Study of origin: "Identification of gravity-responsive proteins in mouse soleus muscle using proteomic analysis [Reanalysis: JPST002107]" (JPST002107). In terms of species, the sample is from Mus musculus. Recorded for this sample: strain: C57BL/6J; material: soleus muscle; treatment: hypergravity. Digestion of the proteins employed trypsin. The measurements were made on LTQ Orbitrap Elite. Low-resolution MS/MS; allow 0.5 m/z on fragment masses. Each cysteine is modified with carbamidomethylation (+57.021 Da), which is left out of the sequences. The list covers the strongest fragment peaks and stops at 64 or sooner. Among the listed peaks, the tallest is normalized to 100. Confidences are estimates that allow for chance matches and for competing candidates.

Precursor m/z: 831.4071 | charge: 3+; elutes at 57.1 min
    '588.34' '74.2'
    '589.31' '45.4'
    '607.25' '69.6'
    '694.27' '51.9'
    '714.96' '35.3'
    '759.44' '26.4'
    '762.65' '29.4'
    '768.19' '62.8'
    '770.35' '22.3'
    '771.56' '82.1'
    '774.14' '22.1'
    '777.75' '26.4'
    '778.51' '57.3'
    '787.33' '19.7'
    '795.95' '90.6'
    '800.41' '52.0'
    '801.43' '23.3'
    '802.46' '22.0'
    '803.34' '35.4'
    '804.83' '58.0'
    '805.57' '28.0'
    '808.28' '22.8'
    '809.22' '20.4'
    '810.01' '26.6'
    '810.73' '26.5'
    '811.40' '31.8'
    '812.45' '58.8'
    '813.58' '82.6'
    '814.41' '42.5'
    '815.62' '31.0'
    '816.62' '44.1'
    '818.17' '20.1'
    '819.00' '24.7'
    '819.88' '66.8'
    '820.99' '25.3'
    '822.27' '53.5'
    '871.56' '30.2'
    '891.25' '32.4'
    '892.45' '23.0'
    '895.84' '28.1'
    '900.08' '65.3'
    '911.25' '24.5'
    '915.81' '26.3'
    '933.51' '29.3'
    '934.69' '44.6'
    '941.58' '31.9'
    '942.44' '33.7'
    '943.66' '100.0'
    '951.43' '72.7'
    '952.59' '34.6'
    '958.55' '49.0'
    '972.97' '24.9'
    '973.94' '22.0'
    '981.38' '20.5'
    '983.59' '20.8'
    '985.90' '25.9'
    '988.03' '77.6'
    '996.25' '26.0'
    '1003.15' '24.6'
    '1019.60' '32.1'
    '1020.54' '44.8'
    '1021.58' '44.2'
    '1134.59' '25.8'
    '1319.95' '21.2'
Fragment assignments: 607.25 (y5) | 694.27 (y6) | 822.27 (y7) | 951.43 (y8) | 811.40 (y15^2) | 774.14 (y21^3) | 871.56 (b8) | 958.55 (b9) | 714.96 (b14^2) | 771.56 (b15^2) | 900.08 (b17^2) | 943.66 (b18^2) | 952.59 (y8 iso1)
Peptide call: TARPFGIQSPGTSQIEQSPM[Oxidation]MGR, probability 50%; alternatively TARPFGIQSPGTSQIEQSPMM[Oxidation]GR, probability 40%
From protein: Synaptopodin (Synpo, Q8CC35) | Position in protein: 471-493 | Taxon: Mus musculus | Precursor neutral mass: 2491.199 Da